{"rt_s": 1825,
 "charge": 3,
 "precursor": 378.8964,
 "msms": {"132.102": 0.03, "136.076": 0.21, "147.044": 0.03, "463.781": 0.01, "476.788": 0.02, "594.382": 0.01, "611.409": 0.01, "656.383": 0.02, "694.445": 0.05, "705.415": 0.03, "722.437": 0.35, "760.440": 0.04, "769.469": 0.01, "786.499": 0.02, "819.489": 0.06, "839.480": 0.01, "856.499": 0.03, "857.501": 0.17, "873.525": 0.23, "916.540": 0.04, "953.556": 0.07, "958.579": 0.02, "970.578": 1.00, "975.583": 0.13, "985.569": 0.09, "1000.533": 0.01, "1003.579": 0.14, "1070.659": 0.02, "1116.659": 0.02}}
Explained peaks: 722.437 [b6], 1003.579 [b9], 975.583 [a9], 985.569 [b9-H2O], 819.489 [b7], 694.445 [a6], 916.540 [b8], 132.102 [y1], 705.415 [b6-NH3], 594.382 [b5]
Assignment: RPRLAQPPSL - 0.99
Theoretical neutral mass: 1133.6669 Da
Share of listed intensity explained: 32%
Protein: E3 ubiquitin-protein ligase RNF31 (RNF31, Q96EP0)
Measured neutral mass: 1133.667 Da

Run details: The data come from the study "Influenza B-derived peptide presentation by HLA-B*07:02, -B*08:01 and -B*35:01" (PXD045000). Sample: Homo sapiens. The peptides were not produced by a protease digestion step. Which instrument? Q Exactive.